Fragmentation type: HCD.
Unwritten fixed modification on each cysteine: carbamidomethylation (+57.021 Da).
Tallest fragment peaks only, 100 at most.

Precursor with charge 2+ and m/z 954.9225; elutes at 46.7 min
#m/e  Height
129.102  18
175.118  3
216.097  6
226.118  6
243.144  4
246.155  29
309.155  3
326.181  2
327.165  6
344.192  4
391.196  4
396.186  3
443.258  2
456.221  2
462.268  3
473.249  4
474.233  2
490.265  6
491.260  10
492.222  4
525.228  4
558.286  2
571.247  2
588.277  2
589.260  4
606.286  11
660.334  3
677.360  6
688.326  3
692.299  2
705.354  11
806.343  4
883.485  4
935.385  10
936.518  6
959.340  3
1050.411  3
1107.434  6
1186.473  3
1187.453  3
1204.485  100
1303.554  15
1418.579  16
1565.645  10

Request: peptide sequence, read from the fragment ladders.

The precursor's neutral mass is 1907.830 Da, given m/z 954.9225 and charge 2+.

y series read C-terminus first; origin at water plus a proton (19.018):
y1 175.118: +156.100 = R
y2 246.155: +71.037 = A
y4 492.222: +246.067 = tentatively D + M, order unknown
y6 692.299: +200.077 = tentatively A + E, order unknown
y7 806.343: +114.044 = N
y8 935.385: +129.042 = E
y9 1050.411: +115.026 = D
y10 1107.434: +57.023 = G
y11 1204.485: +97.051 = P
y12 1303.554: +99.069 = V
y13 1418.579: +115.025 = D
y14 1565.645: +147.066 = F
End of the y ladder to MH+: 343.19 = an unresolved gap

Take a proton (1.007) as the start and read the b series from the N-terminus:
b2 216.097: +215.090 = tentatively N + T, or Q + S, order unknown
b3 344.192: +128.095 = K
b4 491.260: +147.068 = F
b5 606.286: +115.026 = D
b6 705.354: +99.068 = V

So far the sequence reads [215.090]KFDVPGDEN[200.077][246.067]AR, with masses in place of the unread parts.

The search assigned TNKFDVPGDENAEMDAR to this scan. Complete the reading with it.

215.090: TN, 215.091 by calculation
200.077: AE, 200.080 by calculation
246.067: MD, 246.067 by calculation
The peptide's calculated mass is 1907.832 Da.

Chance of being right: 99%
Assigned peaks: 175.12: y1, 216.10: b2, 243.14: internal-NK, 246.16: y2, 326.18: b3-H2O, 327.17: b3-NH3, 344.19: b3, 391.20: internal-KFD, 473.25: b4-H2O, 474.23: b4-NH3, 490.27: internal-KFDV, 491.26: b4, 492.22: y4, 588.28: b5-H2O, 589.26: b5-NH3, 606.29: b5, 677.36: a6, 688.33: b6-NH3, 692.30: y6, 705.35: b6, 806.34: y7, 935.39: y8, 1050.41: y9, 1107.43: y10, 1186.47: y11-H2O, 1187.45: y11-NH3, 1204.49: y11, 1303.55: y12, 1418.58: y13, 1565.65: y14